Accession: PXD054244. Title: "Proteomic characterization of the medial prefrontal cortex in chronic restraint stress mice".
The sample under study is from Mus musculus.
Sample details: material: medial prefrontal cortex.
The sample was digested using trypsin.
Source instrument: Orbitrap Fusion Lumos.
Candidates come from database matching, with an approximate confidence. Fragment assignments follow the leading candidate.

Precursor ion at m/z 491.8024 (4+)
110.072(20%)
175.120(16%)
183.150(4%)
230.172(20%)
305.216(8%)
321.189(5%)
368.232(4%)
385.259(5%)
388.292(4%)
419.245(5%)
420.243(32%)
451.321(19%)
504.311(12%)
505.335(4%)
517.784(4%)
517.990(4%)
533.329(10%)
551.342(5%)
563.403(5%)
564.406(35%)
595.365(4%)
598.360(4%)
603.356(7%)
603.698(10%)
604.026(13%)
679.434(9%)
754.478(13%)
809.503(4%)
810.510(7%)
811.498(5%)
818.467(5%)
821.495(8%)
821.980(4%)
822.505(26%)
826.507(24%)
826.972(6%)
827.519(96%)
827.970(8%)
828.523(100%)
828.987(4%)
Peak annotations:
y1: 175.120
whole tag: 305.216
y3-NH3: 368.232
y3: 385.259
b2: 505.335
b6(2+): 517.784
Likeliest peptide: [+304.2071]-TVDREELK[+304.2071]PIR - very likely
Mods: a TMTpro tag on the N-terminus and a TMTpro tag on K8; Elemental formula: C74[13C]14H152N20[15N]4O25; Calculated mass: 1963.1712 Da; Share of listed intensity explained: 7%; Bonds covered: 4 of 10; Source protein: Carnitine O-palmitoyltransferase 1, liver isoform (Cpt1a, P97742); Residues: 285-295; Organism: Mus musculus; Measured neutral mass: 1963.180 Da; Residues the ladder does not order: T1-V2, D3-E6, L7-K8, P9-I10